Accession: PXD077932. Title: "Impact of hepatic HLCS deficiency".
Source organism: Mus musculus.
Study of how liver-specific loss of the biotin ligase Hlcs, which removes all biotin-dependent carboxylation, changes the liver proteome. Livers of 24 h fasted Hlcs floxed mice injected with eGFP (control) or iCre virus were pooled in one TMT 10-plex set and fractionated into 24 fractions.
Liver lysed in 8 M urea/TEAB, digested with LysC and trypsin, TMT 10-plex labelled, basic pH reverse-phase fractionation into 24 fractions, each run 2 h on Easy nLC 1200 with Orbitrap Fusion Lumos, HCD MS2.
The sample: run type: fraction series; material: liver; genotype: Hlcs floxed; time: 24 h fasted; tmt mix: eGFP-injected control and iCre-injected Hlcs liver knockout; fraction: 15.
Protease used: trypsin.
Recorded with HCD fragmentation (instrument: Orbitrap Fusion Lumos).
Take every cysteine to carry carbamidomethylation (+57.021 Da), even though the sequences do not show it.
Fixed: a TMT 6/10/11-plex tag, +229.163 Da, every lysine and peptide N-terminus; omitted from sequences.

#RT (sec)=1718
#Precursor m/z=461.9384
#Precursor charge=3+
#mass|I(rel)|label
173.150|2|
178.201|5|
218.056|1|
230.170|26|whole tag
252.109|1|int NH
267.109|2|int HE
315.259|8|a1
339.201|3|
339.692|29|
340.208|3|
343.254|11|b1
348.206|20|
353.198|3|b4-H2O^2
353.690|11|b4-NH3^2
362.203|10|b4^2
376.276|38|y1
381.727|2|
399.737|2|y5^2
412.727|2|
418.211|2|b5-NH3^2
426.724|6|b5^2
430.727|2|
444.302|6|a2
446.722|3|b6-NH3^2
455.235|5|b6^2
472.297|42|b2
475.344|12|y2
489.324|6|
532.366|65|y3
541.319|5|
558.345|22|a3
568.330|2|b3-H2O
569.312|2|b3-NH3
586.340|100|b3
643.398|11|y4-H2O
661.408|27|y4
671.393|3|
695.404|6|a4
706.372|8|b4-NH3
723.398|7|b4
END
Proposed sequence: IENHEGVK (prob. 0.99)
Modifications: only the fixed ones; Calculated mass: 1382.7924 Da; Precursor mass error: +0.7 ppm; Intensity explained: 84%; Bonds covered: 7 of 7; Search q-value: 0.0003; Measured neutral mass: 1382.793 Da; Residues the ladder does not order: none